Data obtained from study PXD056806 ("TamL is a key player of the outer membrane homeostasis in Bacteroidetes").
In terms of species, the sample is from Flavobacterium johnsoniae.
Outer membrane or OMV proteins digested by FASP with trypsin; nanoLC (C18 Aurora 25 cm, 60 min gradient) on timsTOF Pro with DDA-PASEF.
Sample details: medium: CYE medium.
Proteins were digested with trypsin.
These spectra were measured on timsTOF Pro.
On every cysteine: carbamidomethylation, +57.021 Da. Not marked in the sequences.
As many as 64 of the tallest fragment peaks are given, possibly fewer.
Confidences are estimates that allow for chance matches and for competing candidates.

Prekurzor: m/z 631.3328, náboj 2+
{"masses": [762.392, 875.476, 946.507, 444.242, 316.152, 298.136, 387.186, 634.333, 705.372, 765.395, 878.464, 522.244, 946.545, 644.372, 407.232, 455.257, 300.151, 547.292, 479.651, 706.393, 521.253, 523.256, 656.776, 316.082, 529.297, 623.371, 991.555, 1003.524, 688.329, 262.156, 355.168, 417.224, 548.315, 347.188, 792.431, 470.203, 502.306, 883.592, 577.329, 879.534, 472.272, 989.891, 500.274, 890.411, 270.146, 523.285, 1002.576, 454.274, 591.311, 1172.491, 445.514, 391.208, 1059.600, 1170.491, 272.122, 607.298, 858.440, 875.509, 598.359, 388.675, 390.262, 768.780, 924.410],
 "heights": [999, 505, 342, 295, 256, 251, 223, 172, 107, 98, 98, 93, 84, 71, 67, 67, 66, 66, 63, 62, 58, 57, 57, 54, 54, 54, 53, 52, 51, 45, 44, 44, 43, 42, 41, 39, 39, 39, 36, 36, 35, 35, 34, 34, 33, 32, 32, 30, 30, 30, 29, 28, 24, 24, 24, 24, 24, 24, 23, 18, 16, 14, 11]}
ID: DSLAIGALMNTR, very strong
Modified residues: none
Elemental formula: C52H92N16O18S
Calculated mass: 1260.6496 Da
Error: +1.1 ppm
Intensity explained: 54%
Backbone bonds with an ion: 7 of 11
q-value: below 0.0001
Peak annotations:
- b3-18, 298.136
- b3, 316.152
- b4, 387.186
- b5, 500.274
- y4, 521.253
- y5, 634.333
- y6, 705.372
- y7, 762.392
- y8-17, 858.440
- y8, 875.476
- y9, 946.507
- y10, 1059.600